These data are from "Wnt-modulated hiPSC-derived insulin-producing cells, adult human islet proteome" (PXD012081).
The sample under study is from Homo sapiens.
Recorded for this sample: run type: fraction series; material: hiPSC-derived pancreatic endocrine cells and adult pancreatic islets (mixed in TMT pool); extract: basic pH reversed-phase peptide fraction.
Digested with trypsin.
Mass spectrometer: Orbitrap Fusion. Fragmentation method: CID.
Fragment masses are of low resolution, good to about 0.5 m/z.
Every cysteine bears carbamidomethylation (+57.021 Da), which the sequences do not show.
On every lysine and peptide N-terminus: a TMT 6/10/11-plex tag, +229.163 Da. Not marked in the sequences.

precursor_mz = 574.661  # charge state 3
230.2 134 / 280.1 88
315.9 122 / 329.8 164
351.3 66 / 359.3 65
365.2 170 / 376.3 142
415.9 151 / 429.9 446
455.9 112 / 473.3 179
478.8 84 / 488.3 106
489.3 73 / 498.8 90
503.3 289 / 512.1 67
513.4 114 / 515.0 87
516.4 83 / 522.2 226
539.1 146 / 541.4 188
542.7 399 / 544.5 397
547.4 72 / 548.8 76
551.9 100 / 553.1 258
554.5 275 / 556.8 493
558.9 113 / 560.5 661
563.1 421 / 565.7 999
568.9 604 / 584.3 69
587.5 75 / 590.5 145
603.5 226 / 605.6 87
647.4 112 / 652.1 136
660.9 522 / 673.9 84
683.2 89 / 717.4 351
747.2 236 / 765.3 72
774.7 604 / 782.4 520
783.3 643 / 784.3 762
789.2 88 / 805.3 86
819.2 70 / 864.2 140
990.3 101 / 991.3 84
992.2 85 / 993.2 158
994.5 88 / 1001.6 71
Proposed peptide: KAAEFNSNLNR
Conf.: confident
Mods: only the fixed ones
Molecular formula: C69[13C]8H126N20[15N]2O22
Calculated mass: 1720.9626 Da
Explained intensity: 27%
Bond coverage: 9 of 10
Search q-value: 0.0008
Source protein: PHD finger protein 10 (PHF10, Q8WUB8)
Protein's organism: Homo sapiens
Observed mass: 1720.961 Da
Order not fixed by the main ion series: L9-N10
Fragment matches:
| m/z | ion |
|---|---|
| 516.4 | y4 |
| 603.5 | y5 |
| 359.3 | y6^2+ |
| 587.5 | b1 |
| 329.8 | b2^2+ |
| 365.2 | b3^2+ |
| 429.9 | b4^2+ |
| 503.3 | b5^2+ |
| 560.5 | b6^2+ |
| 660.9 | b8^2+ |
| 774.7 | b10^2+ |
| 765.3 | b10-H2O^2+ |
| 717.4 | y6 or b9^2+ |